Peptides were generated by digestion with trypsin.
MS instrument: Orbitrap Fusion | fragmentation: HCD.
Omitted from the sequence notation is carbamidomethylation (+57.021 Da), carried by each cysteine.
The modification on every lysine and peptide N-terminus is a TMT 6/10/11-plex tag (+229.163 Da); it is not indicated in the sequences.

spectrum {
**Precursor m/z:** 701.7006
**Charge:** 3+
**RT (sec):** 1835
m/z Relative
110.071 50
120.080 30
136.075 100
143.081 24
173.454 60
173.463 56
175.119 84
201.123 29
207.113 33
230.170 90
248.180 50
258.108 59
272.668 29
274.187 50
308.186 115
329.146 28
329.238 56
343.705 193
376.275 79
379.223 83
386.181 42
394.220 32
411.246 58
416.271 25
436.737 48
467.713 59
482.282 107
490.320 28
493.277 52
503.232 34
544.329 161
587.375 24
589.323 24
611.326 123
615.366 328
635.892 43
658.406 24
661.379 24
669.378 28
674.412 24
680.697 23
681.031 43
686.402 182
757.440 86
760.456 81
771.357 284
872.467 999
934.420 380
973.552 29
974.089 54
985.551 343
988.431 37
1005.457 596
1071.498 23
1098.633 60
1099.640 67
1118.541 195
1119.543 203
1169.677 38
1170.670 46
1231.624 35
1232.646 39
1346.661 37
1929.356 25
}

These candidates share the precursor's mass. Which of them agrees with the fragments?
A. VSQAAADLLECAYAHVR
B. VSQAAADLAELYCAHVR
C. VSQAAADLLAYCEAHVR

VSQAAADLLAYCEAHVR (C). The b and y ion matches total 18 for A, 15 for B and 24 for C.

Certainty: high
What each peak is: y1 (175.119), y2 (274.187), y3 (411.246), y4 (482.282), y5 (611.326), y6 (771.357), y6^2+ (386.181), y7 (934.420), y7^2+ (467.713), y8 (1005.457), y8^2+ (503.232), y9 (1118.541), y10 (1231.624), y11 (1346.661), b1 (329.238), b2 (416.271), b3 (544.329), b4 (615.366), b5 (686.402), b6 (757.440), b7 (872.467), b8 (985.551), b9 (1098.633), b10 (1169.677), y3-17 (394.220), y8-17 (988.431), b5-17 (669.378), a4 (587.375), a5 (658.406), internal AA (143.081), internal AAD (258.108), internal AAAD (329.146), H immonium (110.071), Y immonium (136.075), intact tag (230.170), b9 isotope (1099.640), y9 isotope (1119.543), b10 isotope (1170.670)